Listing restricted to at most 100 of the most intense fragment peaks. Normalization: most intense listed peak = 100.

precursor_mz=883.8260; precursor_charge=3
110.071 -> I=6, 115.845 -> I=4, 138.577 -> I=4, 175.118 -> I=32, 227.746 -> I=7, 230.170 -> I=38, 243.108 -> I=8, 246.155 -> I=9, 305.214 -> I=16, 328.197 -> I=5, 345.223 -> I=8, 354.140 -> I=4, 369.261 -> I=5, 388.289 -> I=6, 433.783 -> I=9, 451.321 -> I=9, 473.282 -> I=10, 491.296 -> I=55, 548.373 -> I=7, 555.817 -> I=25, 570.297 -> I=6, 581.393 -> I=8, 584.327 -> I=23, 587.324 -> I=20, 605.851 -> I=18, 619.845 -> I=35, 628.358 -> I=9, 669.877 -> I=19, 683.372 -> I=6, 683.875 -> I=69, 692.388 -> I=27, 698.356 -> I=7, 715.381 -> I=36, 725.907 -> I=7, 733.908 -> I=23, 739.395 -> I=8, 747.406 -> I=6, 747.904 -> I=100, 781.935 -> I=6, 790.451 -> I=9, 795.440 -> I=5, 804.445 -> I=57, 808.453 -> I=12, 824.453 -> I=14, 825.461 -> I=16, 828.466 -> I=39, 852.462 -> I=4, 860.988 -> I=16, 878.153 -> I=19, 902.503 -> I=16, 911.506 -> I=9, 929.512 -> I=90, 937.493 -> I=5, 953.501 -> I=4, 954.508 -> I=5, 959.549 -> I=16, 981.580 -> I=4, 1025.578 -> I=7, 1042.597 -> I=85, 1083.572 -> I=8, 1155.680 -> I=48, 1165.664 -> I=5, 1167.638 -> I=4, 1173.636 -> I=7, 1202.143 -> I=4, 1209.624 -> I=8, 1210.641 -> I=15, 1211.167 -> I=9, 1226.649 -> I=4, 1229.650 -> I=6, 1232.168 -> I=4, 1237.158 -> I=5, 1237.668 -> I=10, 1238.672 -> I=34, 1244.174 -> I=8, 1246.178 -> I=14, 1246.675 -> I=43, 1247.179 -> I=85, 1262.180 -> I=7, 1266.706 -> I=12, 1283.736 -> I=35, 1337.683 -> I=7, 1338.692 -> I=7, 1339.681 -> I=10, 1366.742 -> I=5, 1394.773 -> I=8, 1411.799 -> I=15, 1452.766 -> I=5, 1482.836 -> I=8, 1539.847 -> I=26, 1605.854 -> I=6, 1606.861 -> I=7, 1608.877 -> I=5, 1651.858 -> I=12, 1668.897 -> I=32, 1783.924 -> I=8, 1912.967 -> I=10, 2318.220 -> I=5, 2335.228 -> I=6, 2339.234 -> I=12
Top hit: (+304.21)-K(+304.21)EDEGAQQLLTLQNQVAR, probability 0.90
Share of listed intensity explained: 64%
Bonds covered: 17 of 17
Taxon: Homo sapiens
Measured neutral mass: 2648.456 Da
Peak annotations: 175.12 = y1, 243.11 = internal-QN, 246.16 = y2, 305.21 = tag ion, 328.20 = y3-NH3, 345.22 = y3, 369.26 = b1^2+, 433.78 = b2^2+, 473.28 = y4, 491.30 = b3^2+, 555.82 = b4^2+, 570.30 = y5-NH3, 584.33 = b5^2+, 587.32 = y5, 619.85 = b6^2+, 683.88 = b7^2+, 698.36 = y6-NH3, 715.38 = y6, 739.40 = b8-NH3^2+, 747.90 = b8^2+, 795.44 = b9-H2O^2+, 804.45 = b9^2+, 828.47 = y7, 860.99 = b10^2+, 878.15 = precursor-NH3^3+, 902.50 = b11-H2O^2+, 911.51 = b11^2+, 929.51 = y8, 981.58 = b3, 1025.58 = y9-NH3, 1042.60 = y9, 1155.68 = y10, 1167.64 = b5, 1238.67 = b6, 1266.71 = y11-NH3, 1283.74 = y11, 1366.74 = b7, 1394.77 = y12-NH3, 1411.80 = y12, 1482.84 = y13, 1539.85 = y14, 1651.86 = y15-NH3, 1668.90 = y15, 1783.92 = y16, 1912.97 = y17

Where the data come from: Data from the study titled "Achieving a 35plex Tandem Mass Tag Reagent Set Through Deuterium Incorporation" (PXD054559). The sample was obtained from Homo sapiens. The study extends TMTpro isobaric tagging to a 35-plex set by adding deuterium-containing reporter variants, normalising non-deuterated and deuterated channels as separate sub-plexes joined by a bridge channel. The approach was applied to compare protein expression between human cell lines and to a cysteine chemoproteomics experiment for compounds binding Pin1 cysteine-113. The peptides result from digestion with trypsin. The technique used to fragment the peptides was HCD.